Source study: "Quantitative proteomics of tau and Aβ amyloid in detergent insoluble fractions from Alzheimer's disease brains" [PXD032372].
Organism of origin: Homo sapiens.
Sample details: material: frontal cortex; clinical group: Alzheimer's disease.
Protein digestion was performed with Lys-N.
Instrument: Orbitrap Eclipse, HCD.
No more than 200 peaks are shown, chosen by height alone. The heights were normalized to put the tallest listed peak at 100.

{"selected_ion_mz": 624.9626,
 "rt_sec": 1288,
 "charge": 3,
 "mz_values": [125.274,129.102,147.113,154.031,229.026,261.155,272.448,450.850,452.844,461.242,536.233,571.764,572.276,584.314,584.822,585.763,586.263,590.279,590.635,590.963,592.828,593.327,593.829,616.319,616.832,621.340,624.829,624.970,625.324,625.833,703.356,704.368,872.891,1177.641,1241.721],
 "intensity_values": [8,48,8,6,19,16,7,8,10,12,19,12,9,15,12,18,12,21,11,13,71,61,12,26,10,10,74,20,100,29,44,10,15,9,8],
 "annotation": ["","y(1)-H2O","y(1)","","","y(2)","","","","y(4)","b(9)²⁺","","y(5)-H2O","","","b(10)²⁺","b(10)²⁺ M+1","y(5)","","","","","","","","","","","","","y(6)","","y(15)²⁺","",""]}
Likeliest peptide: KSHGKDEEC[Carbamidomethyl]VLEAENK (prob. 90%)
Modifications: carbamidomethylation on C9
Calculated mass: 1871.8683 Da
Share of listed intensity explained: 28%
Protein match: B-cell receptor-associated protein 29 (BCAP29, Q9UHQ4)
Species: Homo sapiens
Measured neutral mass: 1871.866 Da